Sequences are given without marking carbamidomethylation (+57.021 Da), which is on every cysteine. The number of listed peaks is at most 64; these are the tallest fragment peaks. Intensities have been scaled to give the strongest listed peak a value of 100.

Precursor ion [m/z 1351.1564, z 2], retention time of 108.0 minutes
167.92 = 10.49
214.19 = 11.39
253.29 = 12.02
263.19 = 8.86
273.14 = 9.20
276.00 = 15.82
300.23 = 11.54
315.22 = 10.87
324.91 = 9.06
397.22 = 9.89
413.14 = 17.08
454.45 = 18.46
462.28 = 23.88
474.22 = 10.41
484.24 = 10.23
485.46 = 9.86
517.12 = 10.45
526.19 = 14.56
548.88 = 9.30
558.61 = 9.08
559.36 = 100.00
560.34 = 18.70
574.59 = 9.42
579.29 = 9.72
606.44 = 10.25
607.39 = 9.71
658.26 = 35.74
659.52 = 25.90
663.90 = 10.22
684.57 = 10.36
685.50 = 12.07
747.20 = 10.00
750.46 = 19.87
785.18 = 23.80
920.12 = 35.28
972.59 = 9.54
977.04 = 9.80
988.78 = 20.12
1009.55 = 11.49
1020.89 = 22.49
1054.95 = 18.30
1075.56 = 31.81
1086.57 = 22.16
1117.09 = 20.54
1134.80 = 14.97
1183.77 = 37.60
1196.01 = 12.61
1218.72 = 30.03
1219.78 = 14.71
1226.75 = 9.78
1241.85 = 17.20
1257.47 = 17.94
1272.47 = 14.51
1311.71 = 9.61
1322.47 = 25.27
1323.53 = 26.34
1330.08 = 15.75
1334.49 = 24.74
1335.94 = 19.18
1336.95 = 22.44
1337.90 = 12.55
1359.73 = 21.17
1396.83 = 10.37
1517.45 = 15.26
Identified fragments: {"y2 +EK": 276.00, "y3 +W": 462.28, "y4 +P": 559.36, "y5 +V": 658.26, "b6": 517.12, "b10": 1009.55, "y21-18(2+)": 1183.77, "b3-18": 300.23, "y4 M+1": 560.34}
First choice: AFVAGADYTIADMASYPWIVPWEK
Match probability: 90%
Elemental formula: C129H181N27O35S | Calculated mass: 2700.2934 Da | Mass error: +1.8 ppm | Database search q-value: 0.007 | Residues whose order the peaks leave open: A1-A6, D7-I10, A11-I19, E23-K24

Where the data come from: The origin of the sample is Methylorubrum extorquens PA1. Proteins were proteolysed with trypsin. MS instrument: Orbitrap Fusion | fragmentation: HCD. Fragment m/z values are accurate only to about 0.5.